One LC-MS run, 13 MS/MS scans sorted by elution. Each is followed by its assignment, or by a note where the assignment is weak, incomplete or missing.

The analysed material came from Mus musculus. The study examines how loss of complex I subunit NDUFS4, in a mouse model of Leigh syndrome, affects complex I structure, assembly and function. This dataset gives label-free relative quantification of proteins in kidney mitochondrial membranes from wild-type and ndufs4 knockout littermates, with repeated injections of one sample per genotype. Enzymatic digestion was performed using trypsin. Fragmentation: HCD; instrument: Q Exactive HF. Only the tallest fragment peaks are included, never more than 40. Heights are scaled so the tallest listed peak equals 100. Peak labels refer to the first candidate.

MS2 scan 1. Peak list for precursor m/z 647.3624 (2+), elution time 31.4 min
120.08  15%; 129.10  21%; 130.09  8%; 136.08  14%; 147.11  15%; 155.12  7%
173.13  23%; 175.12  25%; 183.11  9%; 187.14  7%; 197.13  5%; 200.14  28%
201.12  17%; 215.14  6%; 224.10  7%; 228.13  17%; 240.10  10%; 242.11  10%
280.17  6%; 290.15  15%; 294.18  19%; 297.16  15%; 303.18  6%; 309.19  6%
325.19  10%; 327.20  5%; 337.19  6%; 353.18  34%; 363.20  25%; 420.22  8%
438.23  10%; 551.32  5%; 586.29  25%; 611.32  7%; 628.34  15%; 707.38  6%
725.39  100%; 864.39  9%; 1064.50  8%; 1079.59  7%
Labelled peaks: 175.12: y1; 628.34: y6; 725.39: y7; 363.20: y7^2; 1079.59: y11; 215.14: b2; 611.32: y6-NH3; 707.38: y7-H2O; 197.13: b2-H2O; 438.23: b5-H2O; 551.32: b6-H2O; 187.14: a2; 224.10: int(GPS-H2O); 242.11: int(GPS); 353.18: int(PPGT)
Proposed peptide: LTGPSLPPGTPTR, 0.90
Chemical formula: C57H96N16O18
Cleavages seen: 4 of 12
Source protein: Peroxisomal bifunctional enzyme (Ehhadh, Q9DBM2)
Protein positions: 534-546
Peptide ends: one end was not made by the enzyme

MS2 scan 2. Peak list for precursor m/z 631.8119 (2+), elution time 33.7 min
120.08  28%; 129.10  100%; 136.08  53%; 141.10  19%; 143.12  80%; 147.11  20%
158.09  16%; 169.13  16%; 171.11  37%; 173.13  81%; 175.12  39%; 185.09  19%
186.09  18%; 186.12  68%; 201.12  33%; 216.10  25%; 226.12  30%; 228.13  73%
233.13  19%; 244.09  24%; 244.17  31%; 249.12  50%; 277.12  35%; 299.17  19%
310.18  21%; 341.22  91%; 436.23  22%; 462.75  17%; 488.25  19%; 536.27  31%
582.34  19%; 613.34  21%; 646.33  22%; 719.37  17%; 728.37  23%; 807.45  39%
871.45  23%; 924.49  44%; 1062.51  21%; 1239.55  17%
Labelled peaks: 175.12: y1; 719.37: y6; 1062.51: y9; 201.12: b2; 158.09: y1-NH3; 173.13: a2
Proposed peptide: SIDDINLSETR, 0.30; else anything else, 0.70

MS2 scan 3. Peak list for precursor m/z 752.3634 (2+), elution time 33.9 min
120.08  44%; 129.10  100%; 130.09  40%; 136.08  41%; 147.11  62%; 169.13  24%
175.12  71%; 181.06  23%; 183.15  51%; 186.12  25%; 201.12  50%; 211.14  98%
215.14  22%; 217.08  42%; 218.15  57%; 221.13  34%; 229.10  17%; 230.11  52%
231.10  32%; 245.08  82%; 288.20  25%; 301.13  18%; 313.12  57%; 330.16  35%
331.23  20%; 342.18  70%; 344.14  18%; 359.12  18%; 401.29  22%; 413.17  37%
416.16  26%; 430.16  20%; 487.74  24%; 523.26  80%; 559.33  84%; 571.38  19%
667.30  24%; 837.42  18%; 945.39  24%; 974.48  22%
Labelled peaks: 147.11: y1; 218.15: y2; 331.23: y3; 559.33: y5; 837.42: y7; 974.48: y8; 487.74: y8^2; 245.08: b2; 344.14: b3; 667.30: b6; 945.39: b8; 129.10: y1-H2O; 130.09: y1-NH3; 201.12: y2-NH3; 413.17: b4-H2O; 217.08: a2; 342.18: int(PMI); 416.16: int(HYD); 136.08: imm. Y
Proposed peptide: DEVSVHYDPMIAK, 0.99
Chemical formula: C66H102N16O22S
Cleavages seen: 8 of 12
Source protein: Methylcrotonoyl-CoA carboxylase subunit alpha, mitochondrial (Mccc1, Q99MR8)
Protein positions: 420-432
Peptide ends: one end was not made by the enzyme

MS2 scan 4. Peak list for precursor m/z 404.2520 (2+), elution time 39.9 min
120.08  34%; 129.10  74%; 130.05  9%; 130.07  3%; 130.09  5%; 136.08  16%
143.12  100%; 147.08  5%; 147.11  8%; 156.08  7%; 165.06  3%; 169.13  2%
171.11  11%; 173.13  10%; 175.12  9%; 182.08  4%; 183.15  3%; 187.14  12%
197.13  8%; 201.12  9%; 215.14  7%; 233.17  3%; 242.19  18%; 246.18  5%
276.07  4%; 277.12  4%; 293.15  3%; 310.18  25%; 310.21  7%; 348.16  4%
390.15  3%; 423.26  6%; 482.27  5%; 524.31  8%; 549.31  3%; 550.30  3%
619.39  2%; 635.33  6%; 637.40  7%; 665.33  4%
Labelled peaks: 182.08: y1; 310.18: y2; 423.26: y3; 524.31: y4; 637.40: y5; 171.11: b2; 293.15: y2-NH3; 619.39: y5-H2O; 143.12: a2; 136.08: imm. Y
Proposed peptide: GILTLKY, 0.99
Chemical formula: C39H66N8O10
Cleavages seen: 5 of 6
Peptide ends: one end was not made by the enzyme

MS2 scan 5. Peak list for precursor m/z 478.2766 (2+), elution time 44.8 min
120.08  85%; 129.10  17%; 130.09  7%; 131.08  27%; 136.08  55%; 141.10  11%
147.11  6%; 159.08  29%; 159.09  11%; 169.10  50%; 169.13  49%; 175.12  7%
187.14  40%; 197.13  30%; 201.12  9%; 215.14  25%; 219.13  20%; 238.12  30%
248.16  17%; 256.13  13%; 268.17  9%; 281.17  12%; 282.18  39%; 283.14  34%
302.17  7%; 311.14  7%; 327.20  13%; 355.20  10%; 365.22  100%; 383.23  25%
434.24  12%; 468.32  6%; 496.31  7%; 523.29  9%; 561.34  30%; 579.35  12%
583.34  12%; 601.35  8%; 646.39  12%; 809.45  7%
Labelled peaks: 219.13: y2; 601.35: y6; 159.08: b2; 256.13: b3; 355.20: b4; 523.29: b6; 201.12: y2-H2O; 302.17: y3-H2O; 583.34: y6-H2O; 238.12: b3-H2O; 434.24: b5-H2O; 131.08: a2; 327.20: a4; 268.17: int(VPA); 282.18: int(PAL); 365.22: int(PVPA); 383.23: int(PALT); 496.31: int(PALTL); 579.35: int(PVPALT)
Proposed peptide: ASPVPALTLS, 0.99
Chemical formula: C43H74N10O14
Cleavages seen: 5 of 9
Source protein: Cadherin-16 (Cdh16, O88338)
Protein positions: 661-670
Peptide ends: one end was not made by the enzyme

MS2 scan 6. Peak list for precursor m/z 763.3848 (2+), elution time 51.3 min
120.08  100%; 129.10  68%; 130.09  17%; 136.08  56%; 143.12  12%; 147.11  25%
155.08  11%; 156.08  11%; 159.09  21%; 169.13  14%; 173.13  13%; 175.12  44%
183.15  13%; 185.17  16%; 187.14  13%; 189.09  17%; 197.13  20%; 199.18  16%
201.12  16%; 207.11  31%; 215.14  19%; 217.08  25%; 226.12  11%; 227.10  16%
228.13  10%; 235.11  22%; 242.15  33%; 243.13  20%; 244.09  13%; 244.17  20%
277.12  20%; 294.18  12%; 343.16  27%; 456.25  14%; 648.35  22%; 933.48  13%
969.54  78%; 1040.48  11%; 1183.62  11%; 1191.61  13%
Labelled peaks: no assignments
Proposed peptide: unassigned

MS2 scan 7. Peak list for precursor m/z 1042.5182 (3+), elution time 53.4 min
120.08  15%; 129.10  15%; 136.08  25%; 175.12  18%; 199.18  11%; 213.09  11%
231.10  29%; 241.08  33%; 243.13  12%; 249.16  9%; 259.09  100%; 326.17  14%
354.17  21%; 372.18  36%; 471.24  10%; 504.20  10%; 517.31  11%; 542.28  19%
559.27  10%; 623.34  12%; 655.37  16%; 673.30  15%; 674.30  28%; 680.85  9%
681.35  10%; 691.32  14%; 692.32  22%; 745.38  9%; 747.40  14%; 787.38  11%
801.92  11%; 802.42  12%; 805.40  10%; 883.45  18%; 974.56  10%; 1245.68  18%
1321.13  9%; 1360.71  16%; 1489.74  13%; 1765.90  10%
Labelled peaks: 175.12: y1; 517.31: y5; 747.40: y7; 974.56: y9; 1245.68: y12; 623.34: y12^2; 1360.71: y13; 680.85: y13^2; 1489.74: y14; 745.38: y14^2; 801.92: y15^2; 1765.90: y16; 883.45: y16^2; 259.09: b2; 372.18: b3; 542.28: b5; 241.08: b2-H2O; 354.17: b3-H2O; 231.10: a2; 243.13: int(EI); 120.08: imm. F; 136.08: imm. Y; 681.35: y13^2+i; 802.42: y15^2+i
Proposed peptide: EEIIGNGEQQFIYIEN(deam)GDVVKTEGATLR selected as M+2, 0.90
Chemical formula: C136H215N35O49
Cleavages seen: 12 of 27
Source protein: Endoribonuclease LACTB2 (Lactb2, Q99KR3)
Protein positions: 111-138

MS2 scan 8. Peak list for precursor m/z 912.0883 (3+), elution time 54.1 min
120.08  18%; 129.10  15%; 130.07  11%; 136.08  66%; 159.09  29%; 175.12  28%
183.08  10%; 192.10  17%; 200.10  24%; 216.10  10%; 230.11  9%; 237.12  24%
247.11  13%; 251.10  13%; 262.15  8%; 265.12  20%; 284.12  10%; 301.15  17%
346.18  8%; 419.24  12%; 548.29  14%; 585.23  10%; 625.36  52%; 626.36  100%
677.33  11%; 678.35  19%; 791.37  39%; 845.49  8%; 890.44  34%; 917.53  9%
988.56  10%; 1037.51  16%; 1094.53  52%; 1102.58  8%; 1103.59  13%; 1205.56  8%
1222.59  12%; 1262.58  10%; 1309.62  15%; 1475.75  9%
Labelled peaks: 175.12: y1; 419.24: y3; 548.29: y4; 677.33: y5; 791.37: y6; 1037.51: y8; 1094.53: y9; 1222.59: y10; 1309.62: y11; 265.12: b2; 678.35: b6; 1262.58: b11; 1205.56: y10-NH3; 247.11: b2-H2O; 346.18: b3-H2O; 237.12: a2; 216.10: int(SQ); 251.10: int(YS); 284.12: int(APD); 585.23: int(PDAWD); 120.08: imm. F; 136.08: imm. Y; 159.09: imm. W
Proposed peptide: YTVDKAPDAWDYSQGFVNEEMIR, 0.99
Chemical formula: C122H176N30O40S
Cleavages seen: 12 of 22
Source protein: NADH-cytochrome b5 reductase 3 (Cyb5r3, Q9DCN2)
Protein positions: 237-259
Peptide ends: one end was not made by the enzyme

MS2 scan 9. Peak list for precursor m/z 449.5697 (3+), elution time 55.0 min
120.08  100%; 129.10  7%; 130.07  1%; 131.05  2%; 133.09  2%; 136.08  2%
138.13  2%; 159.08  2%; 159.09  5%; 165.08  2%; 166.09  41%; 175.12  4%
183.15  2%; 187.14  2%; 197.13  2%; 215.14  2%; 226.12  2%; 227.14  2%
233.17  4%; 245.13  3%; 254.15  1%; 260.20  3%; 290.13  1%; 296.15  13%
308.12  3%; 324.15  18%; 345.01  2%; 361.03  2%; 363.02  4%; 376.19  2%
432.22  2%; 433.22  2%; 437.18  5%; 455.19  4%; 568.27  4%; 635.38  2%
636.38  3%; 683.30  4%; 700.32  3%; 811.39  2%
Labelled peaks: 166.09: y1; 324.15: b2; 455.19: b3; 568.27: b4; 683.30: b5; 811.39: b6; 437.18: b3-H2O; 296.15: a2; 159.08: int(TG); 187.14: int(LT-CO); 197.13: int(LT-H2O); 215.14: int(LT); 120.08: imm. F; 159.09: imm. W
Proposed peptide: HWMLDKLTGVF, 0.99
Chemical formula: C64H95N15O15S
Cleavages seen: 6 of 10
Peptide ends: one end was not made by the enzyme

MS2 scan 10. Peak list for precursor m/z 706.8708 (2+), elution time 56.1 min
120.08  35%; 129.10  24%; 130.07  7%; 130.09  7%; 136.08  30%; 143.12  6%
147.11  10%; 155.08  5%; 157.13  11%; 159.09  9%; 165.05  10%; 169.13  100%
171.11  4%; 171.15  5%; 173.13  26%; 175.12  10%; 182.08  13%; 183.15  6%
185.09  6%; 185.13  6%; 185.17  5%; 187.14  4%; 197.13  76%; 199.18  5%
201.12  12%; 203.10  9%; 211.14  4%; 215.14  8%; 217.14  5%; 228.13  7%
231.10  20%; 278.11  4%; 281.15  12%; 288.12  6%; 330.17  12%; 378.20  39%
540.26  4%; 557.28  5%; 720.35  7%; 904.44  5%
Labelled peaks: 182.08: y1; 281.15: y2; 378.20: y3; 231.10: b2; 330.17: b3; 720.35: b6; 540.26: b5-NH3; 904.44: b8-H2O; 203.10: a2; 136.08: imm. Y
Proposed peptide: TEVLNYTTIPVY, 0.99
Chemical formula: C66H101N13O21
Cleavages seen: 6 of 11
Source protein: NADH dehydrogenase [ubiquinone] 1 alpha subcomplex subunit 10, mitochondrial (Ndufa10, Q99LC3)
Protein positions: 302-313
Peptide ends: one end was not made by the enzyme

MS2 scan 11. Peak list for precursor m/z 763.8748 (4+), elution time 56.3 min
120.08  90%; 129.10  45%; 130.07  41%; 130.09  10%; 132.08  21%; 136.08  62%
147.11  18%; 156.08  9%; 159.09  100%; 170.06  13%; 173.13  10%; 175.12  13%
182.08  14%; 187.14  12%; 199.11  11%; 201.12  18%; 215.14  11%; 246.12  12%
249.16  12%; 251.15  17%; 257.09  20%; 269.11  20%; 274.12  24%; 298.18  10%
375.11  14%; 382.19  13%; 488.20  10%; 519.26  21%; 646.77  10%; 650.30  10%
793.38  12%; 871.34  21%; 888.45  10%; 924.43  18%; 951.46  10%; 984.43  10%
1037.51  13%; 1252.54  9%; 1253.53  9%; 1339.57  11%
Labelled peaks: 147.11: y1; 871.34: y7; 951.46: y16^2; 888.45: b8; 129.10: y1-H2O; 130.09: y1-NH3; 298.18: int(PTV); 120.08: imm. F; 136.08: imm. Y
Proposed peptide: KVTLMEEGFNPTVIKDTLYFM(ox)DDAEK selected as M+2, 0.60; else anything else, 0.40

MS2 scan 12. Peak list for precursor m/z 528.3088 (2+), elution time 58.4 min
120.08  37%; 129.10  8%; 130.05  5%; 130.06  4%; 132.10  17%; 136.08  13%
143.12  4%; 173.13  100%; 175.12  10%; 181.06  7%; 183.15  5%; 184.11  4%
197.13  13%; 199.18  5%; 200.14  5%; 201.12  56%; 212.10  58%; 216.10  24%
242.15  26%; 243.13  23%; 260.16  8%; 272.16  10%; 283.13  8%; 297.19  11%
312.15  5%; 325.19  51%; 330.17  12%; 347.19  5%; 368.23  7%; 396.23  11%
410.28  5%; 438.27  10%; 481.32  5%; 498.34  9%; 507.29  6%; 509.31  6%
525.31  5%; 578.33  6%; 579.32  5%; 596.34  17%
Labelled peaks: 132.10: y1; 260.16: y2; 347.19: y3; 201.12: b2; 272.16: b3; 596.34: b6; 242.15: y2-H2O; 243.13: y2-NH3; 330.17: y3-NH3; 578.33: b6-H2O; 579.32: b6-NH3; 173.13: a2; 184.11: int(PN-CO); 212.10: int(PN); 216.10: int(SQ); 325.19: int(PNI); 396.23: int(LAPN); 438.27: int(PNIL); 525.31: int(PNILS)
Proposed peptide: SLAPNILSQL, 0.99
Chemical formula: C47H82N12O15
Cleavages seen: 6 of 9
Source protein: Peroxiredoxin-5, mitochondrial (Prdx5, P99029)
Protein positions: 201-210
Peptide ends: one end was not made by the enzyme

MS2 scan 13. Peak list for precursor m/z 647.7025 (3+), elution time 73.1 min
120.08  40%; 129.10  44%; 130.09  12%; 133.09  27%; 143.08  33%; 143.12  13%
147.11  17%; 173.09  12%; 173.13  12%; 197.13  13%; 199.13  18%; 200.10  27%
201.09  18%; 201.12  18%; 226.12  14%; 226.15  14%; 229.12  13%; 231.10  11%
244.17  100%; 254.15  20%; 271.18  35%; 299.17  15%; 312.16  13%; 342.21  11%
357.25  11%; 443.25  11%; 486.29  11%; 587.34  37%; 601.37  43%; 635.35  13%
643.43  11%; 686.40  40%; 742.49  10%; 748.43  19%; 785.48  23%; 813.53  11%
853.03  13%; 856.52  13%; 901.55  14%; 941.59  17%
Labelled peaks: 147.11: y1; 244.17: y2; 357.25: y3; 486.29: y4; 587.34: y5; 686.40: y6; 785.48: y7; 856.52: y8; 143.08: b2; 200.10: b3; 299.17: b4; 129.10: y1-H2O; 130.09: y1-NH3; 226.15: y2-H2O; 271.18: a4; 173.09: int(TA); 173.13: int(SL-CO); 201.09: int(AE); 201.12: int(SL); 231.10: int(TE); 443.25: int(VTEI)
Proposed peptide: AAGVASLLTTAEAVVTEIPK, 0.99
Chemical formula: C86H149N21O29
Cleavages seen: 11 of 19
Source protein: 60 kDa heat shock protein, mitochondrial (Hspd1, P63038)
Protein positions: 532-551
Peptide ends: one end was not made by the enzyme